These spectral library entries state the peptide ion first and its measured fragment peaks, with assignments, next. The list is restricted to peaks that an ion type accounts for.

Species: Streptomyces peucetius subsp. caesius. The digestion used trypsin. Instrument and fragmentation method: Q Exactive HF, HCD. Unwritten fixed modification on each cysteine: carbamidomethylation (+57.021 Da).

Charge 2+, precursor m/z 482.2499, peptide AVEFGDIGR
72.08 : 768 Imm-V, 84.05 : 103 Imm-E-H2O, 86.10 : 575 Imm-L/I
88.04 : 18 Imm-D, 102.06 : 111 Imm-E, 112.09 : 48 Imm-R-NH3
120.08 : 230 Imm-F, 143.12 : 1000 a2, 158.09 : 62 y1-NH3
171.11 : 459 b2, 172.12 : 36 b2 M+1, 175.12 : 225 y1
201.12 : 76 internal VE-CO, 215.11 : 27 y2-NH3, 229.12 : 28 internal VE
232.14 : 145 y2, 300.15 : 51 b3, 320.12 : 22 internal FGD
328.20 : 21 y3-NH3, 345.22 : 374 y3, 460.25 : 46 y4
517.27 : 223 y5, 664.34 : 249 y6, 775.38 : 43 y7-H2O
793.39 : 180 y7
Assignment confidence: 0.99

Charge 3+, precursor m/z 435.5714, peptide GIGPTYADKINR
112.09 : 66 Imm-R-NH3, 127.09 : 204 internal GP-CO, 136.08 : 116 Imm-Y
143.12 : 1000 a2, 155.08 : 114 internal GP, 158.09 : 107 y1-NH3
171.11 : 157 b2, 175.12 : 327 y1, 237.12 : 106 internal TY-CO
238.12 : 64 internal GPT-H2O, 247.11 : 38 internal TY-H2O, 256.13 : 79 internal GPT
257.16 : 65 y4-NH3++, 265.12 : 34 internal TY, 289.16 : 44 y2
402.24 : 66 y3, 440.24 : 45 y7++, 481.76 : 81 y8-H2O++
490.76 : 45 y8++, 530.34 : 172 y4, 567.80 : 183 y10++
645.37 : 188 y5, 716.40 : 259 y6, 879.48 : 186 y7
980.53 : 161 y8
Assignment confidence: 0.99

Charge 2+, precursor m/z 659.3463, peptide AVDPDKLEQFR
120.08 : 90 Imm-F, 143.12 : 680 a2, 158.09 : 50 y1-NH3
171.11 : 317 b2, 175.12 : 322 y1, 185.09 : 110 internal DP-CO
187.11 : 67 internal VD-CO, 213.09 : 135 internal DP, 215.10 : 76 internal VD
242.19 : 39 internal KL, 244.13 : 70 internal DK, 286.14 : 140 b3
305.16 : 35 y2-NH3, 322.19 : 73 y2, 328.11 : 84 internal DPD
341.18 : 141 internal PDK, 410.74 : 187 y6++, 450.24 : 168 y3
454.27 : 79 internal PDKL, 468.25 : 104 y7++, 507.77 : 103 y8-H2O++
508.27 : 134 y8-NH3++, 516.78 : 1000 y8++, 565.78 : 43 y9-NH3++
574.29 : 164 y9++, 579.29 : 327 y4, 692.37 : 474 y5
820.47 : 348 y6, 935.50 : 218 y7, 1015.51 : 47 y8-NH3
1032.55 : 492 y8, 1147.58 : 171 y9
Assignment confidence: 0.99

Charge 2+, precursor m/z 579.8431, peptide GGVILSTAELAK
84.04 : 52 Imm-E-H2O, 84.08 : 106 Imm-K-NH3, 86.10 : 1000 Imm-L/I
87.06 : 28 a2, 102.06 : 47 Imm-E, 129.10 : 264 y1-H2O
130.09 : 86 y1-NH3, 147.11 : 152 y1, 155.08 : 39 internal TA-H2O
157.13 : 26 internal LA-CO, 173.09 : 53 internal TA, 185.13 : 29 internal LA
185.16 : 191 internal VI-CO, 186.12 : 116 a3, 199.18 : 204 internal IL-CO
200.14 : 28 y2-H2O, 201.09 : 87 internal AE, 201.12 : 45 y2-NH3
213.16 : 85 internal VI, 214.12 : 811 b3, 218.15 : 135 y2
227.18 : 76 internal IL, 299.21 : 322 a4, 302.13 : 40 internal TAE
314.17 : 69 internal AEL, 327.20 : 287 b4, 331.23 : 131 y3
385.21 : 30 internal AELA, 389.17 : 109 internal STAE, 412.30 : 59 a5
440.29 : 23 b5, 442.27 : 33 y4-H2O, 460.28 : 72 y4
531.32 : 78 y5, 632.36 : 109 y6, 701.38 : 31 y7-H2O
719.39 : 633 y7, 832.48 : 453 y8, 945.56 : 116 y9
Assignment confidence: 0.99

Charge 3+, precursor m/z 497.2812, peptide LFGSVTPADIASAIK
120.08 : 1000 Imm-F, 129.10 : 458 y1-H2O, 130.09 : 297 y1-NH3
141.10 : 503 internal PA-CO, 145.06 : 71 internal GS, 147.11 : 424 y1
159.08 : 79 internal AS, 169.10 : 468 internal PA, 201.12 : 495 y4-NH3++
205.10 : 138 internal FG, 212.10 : 252 internal ASA-H2O, 226.12 : 263 internal GSV-H2O
229.12 : 134 internal DI, 230.11 : 200 internal ASA, 233.17 : 760 a2
242.19 : 61 y2-H2O, 244.13 : 111 internal GSV, 252.13 : 60 internal TPA-H2O
254.15 : 122 internal IAS-H2O, 260.20 : 326 y2, 261.16 : 344 b2
270.14 : 116 internal TPA, 272.16 : 58 internal IAS, 274.12 : 349 internal FGS-H2O
284.12 : 810 internal PAD, 292.13 : 113 internal FGS, 300.16 : 152 internal ADI
318.18 : 170 b3, 331.23 : 243 y3, 343.20 : 150 internal IASA
345.18 : 142 internal GSVT, 385.17 : 145 internal TPAD, 387.20 : 243 b4-H2O
397.21 : 104 internal PADI, 405.21 : 147 b4, 418.26 : 471 y4
443.26 : 404 y9++, 476.29 : 128 a5, 486.27 : 175 b5-H2O
489.30 : 789 y5, 504.28 : 68 b5, 587.32 : 184 b6-H2O
602.39 : 336 y6, 717.41 : 865 y7, 788.45 : 447 y8
885.50 : 557 y9, 986.56 : 60 y10
Assignment confidence: 0.99